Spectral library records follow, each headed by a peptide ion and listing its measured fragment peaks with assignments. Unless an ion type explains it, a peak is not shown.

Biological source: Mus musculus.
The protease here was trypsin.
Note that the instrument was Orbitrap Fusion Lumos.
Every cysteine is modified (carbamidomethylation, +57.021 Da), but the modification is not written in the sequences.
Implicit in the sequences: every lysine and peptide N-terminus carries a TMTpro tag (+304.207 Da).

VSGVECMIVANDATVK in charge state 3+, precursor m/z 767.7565
[104.053,4145] (imm M)
[305.217,2269] (tag ion)
[404.282,3037] (b_1)
[451.321,10000] (y_1)
[550.389,3747] (y_2)
[647.409,4150] (b_4)
[651.438,3422] (y_3)
[776.450,6190] (b_5)
[837.503,2770] (y_5)
[936.482,9772] (b_6)
[951.548,1966] (y_6)
[1067.528,4926] (b_7)
[1180.617,2423] (b_8)
Confidence: high

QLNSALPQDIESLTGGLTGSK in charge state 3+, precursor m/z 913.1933
[201.124,334] (internal SL)
[216.099,261] (internal TGG)
[226.120,1183] (internal PQ)
[244.094,247] (internal QD)
[305.215,815] (tag ion)
[329.182,241] (internal LTGG)
[341.147,4595] (internal PQD)
[433.274,1072] (b_1)
[451.322,1715] (y_1)
[454.231,1353] (internal LPQD)
[538.354,1035] (y_2)
[546.359,789] (b_2)
[583.274,938] (internal PQDIE)
[595.375,2930] (y_3)
[660.405,909] (b_3)
[670.307,384] (internal PQDIES)
[696.425,2974] (y_4)
[729.422,452] (b_4-H2O)
[747.436,1461] (b_4)
[790.477,767] (a_5)
[800.465,736] (b_5-H2O)
[801.454,467] (b_5-NH3)
[809.509,488] (y_5)
[818.472,5547] (b_5)
[866.538,720] (y_6)
[903.565,914] (a_6)
[905.536,238] (y_7-H2O)
[923.556,1372] (y_7)
[931.556,10000] (b_6)
[1024.600,953] (y_8)
[1271.699,528] (b_9)
Confidence: fairly high

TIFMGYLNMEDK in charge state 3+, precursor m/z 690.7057
[104.053,2277] (imm M)
[120.081,1440] (imm F)
[136.076,10000] (imm Y)
[228.136,692] (internal LN)
[305.215,750] (tag ion)
[336.138,399] (internal FMG)
[406.264,2250] (b_1)
[451.323,2861] (y_1)
[501.340,568] (b_2-H2O)
[519.349,3628] (b_2)
[566.349,2864] (y_2)
[638.422,716] (a_3)
[666.418,4890] (b_3)
[695.395,2456] (y_3)
[769.460,271] (a_4)
[797.453,2072] (b_4)
[826.443,579] (y_4)
[854.481,7329] (b_5)
[923.452,335] (y_5-NH3)
[940.478,606] (y_5)
[989.553,964] (a_6)
[1017.553,1836] (b_6)
Confidence: high